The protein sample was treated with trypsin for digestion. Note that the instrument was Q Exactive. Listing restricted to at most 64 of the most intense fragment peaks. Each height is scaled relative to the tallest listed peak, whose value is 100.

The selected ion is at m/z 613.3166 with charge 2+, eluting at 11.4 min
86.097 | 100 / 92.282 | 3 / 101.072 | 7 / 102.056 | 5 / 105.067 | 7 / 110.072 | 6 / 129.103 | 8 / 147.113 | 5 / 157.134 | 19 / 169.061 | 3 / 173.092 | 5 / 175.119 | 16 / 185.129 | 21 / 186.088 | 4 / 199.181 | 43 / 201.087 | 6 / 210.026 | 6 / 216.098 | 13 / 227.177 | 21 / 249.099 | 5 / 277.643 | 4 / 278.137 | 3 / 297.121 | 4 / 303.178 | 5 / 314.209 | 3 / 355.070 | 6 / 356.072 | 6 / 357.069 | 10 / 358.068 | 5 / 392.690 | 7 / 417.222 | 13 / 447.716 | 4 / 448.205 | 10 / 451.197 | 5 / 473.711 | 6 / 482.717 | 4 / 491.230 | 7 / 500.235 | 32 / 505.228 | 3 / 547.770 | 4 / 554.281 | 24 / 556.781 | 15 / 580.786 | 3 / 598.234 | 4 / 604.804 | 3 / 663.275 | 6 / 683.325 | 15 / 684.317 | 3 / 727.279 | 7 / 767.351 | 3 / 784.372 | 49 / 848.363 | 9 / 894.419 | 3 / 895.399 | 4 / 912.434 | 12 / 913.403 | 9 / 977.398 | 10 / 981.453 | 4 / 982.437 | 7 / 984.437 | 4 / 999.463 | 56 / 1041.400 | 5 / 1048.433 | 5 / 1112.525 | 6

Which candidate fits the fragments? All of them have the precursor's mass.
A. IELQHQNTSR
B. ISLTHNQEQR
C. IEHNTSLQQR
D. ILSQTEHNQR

The peptide is ILSQTEHNQR (D). Matched fragment ions of the b and y series: 3 for A, 6 for B, 4 for C and 13 for D.

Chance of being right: 99%
Labelled peaks: [(175.119, "y1"), (303.178, "y2"), (417.222, "y3"), (554.281, "y4"), (683.325, "y5"), (784.372, "y6"), (392.690, "y6²⁺"), (912.434, "y7"), (999.463, "y8"), (500.235, "y8²⁺"), (556.781, "y9²⁺"), (227.177, "b2"), (314.209, "b3"), (767.351, "y6-NH3"), (894.419, "y7-H2O"), (895.399, "y7-NH3"), (447.716, "y7-H2O²⁺"), (448.205, "y7-NH3²⁺"), (981.453, "y8-H2O"), (982.437, "y8-NH3"), (491.230, "y8-H2O²⁺"), (547.770, "y9-H2O²⁺"), (199.181, "a2"), (604.804, "precursor-NH3²⁺"), (216.098, "int(SQ)"), (86.097, "imm. L/I"), (101.072, "imm. Q"), (102.056, "imm. E"), (110.072, "imm. H")]